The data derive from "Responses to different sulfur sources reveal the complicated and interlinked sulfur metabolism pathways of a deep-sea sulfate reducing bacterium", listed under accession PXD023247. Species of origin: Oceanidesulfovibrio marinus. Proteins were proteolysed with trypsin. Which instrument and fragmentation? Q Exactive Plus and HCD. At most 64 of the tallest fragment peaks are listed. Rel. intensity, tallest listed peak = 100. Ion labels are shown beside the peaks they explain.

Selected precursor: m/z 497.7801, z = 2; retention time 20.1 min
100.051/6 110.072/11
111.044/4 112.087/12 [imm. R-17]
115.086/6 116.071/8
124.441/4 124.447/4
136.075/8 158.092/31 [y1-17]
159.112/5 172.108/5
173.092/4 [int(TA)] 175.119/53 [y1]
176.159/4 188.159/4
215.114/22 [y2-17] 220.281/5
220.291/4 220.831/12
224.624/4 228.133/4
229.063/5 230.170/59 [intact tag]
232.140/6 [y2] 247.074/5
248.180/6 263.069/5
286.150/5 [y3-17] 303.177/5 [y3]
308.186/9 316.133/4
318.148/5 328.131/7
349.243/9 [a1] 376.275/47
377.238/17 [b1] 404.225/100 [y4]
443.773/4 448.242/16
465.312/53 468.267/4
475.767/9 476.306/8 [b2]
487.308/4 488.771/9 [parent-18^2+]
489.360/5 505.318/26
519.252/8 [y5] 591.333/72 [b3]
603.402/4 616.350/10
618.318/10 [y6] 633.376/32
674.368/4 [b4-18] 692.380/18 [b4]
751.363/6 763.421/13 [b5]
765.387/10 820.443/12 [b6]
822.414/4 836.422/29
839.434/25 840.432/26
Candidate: (tmt)-FVDTAGR (prob. 99%)
PTMs: a TMT 6/10/11-plex tag on the N-terminus; Elemental formula: C41[13C]4H72N11[15N]O13; Calculated monoisotopic mass: 993.5446 Da; Error: +1.0 ppm; Protein's organism: Oceanidesulfovibrio marinus; Residues the ladder does not order: none